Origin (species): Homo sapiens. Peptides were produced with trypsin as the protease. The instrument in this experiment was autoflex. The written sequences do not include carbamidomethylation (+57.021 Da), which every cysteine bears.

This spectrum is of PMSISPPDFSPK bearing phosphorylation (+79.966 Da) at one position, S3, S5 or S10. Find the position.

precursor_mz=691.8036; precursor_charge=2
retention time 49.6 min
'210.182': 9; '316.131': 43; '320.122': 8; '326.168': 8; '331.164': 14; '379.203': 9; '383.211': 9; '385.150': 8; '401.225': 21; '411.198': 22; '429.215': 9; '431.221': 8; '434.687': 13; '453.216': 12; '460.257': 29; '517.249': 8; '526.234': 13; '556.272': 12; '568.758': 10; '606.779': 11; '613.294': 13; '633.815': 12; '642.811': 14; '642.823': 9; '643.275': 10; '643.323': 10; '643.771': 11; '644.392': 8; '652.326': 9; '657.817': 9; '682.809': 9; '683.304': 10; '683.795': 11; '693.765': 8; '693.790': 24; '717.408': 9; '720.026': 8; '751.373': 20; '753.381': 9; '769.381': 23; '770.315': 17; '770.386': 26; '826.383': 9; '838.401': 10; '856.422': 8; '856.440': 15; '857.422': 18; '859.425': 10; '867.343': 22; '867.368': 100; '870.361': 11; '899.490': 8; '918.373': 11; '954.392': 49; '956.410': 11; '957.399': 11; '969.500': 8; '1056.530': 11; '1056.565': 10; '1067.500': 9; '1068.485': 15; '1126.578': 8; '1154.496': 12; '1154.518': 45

Result: site S10, PMSISPPDFS[+79.9663]PK. S10 accounts for b6 at 613.294, y6 at 770.315 and y7 at 867.368, which S5 cannot do. What is seen for b3 at 316.131, y7 at 867.368 and y8 at 954.392 fits S10 and does not fit S3.

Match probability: 99%
Fragment matches:
316.131 b3
411.198 b4-H2O
429.215 b4
460.257 y4-H3PO4
568.758 y10-H2O++
613.294 b6
642.823 precursor-H3PO4++
643.275 y11++
643.323 precursor-H3PO4++ M+1
643.771 y11++ M+1
682.809 precursor-H2O++
683.304 precursor-NH3++
769.381 y7-H3PO4
770.315 y6
856.422 y8-H3PO4
867.368 y7
954.392 y8
969.500 y9-H3PO4
1056.530 y10-H3PO4
1067.500 y9
1154.518 y10